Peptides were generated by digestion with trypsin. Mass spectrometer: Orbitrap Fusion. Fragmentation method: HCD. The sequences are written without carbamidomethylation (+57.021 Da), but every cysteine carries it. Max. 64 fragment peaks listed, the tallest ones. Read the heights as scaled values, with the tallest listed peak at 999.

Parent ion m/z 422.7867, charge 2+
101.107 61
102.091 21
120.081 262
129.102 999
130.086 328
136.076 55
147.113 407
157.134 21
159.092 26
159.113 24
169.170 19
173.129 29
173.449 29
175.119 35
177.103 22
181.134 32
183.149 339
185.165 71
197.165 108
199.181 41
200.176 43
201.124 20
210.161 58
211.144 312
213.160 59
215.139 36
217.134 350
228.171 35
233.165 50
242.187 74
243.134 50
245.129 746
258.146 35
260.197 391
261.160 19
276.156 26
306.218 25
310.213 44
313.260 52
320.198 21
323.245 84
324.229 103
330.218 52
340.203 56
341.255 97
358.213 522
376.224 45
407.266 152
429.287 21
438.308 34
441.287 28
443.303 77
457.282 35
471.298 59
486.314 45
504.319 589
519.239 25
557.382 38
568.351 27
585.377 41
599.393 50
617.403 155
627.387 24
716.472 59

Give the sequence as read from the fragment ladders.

The uncharged mass of the precursor at m/z 422.7867 (2+) is 843.559 Da.

y ladder, starting at 19.018 for water plus a proton, read from the C-terminus:
y1 147.113: +128.095 = K
y2 260.197: +113.084 = L/I
y3 407.266: +147.069 = F
y4 504.319: +97.053 = P
y5 617.403: +113.084 = L/I
y6 716.472: +99.069 = V
Spacing between the final y ion and MH+: 128.09 = K

Starting from a proton (1.007), the b series reads from the N-terminus:
b2 228.171: +227.164 = a mass that would fit K + V
b3 341.255: +113.084 = L/I
b4 438.308: +97.053 = P
b5 585.377: +147.069 = F
Last b -> MH+ - H2O (whole peptide): 241.18 = a mass that would fit K + L/I

Spectrum assigned to KVLPFLK (calc. 843.558 Da). Telling L from I takes more than these masses.

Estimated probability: 99%
Peak annotations: 147.113 is y1 | 260.197 is y2 | 407.266 is y3 | 504.319 is y4 | 617.403 is y5 | 716.472 is y6 | 228.171 is b2 | 341.255 is b3 | 438.308 is b4 | 585.377 is b5 | 129.102 is y1-18 | 130.086 is y1-17 | 242.187 is y2-18 | 210.161 is b2-18 | 211.144 is b2-17 | 323.245 is b3-18 | 324.229 is b3-17 | 568.351 is b5-17 | 101.107 is a1 | 200.176 is a2 | 313.260 is a3 | 557.382 is a5 | 185.165 is int. VL-28 | 213.160 is int. VL | 217.134 is int. PF-28 | 233.165 is int. FL-28 | 245.129 is int. PF | 261.160 is int. FL | 310.213 is int. VLP | 358.213 is int. LPF | 457.282 is int. VLPF | 471.298 is int. LPFL | 120.081 is immonium F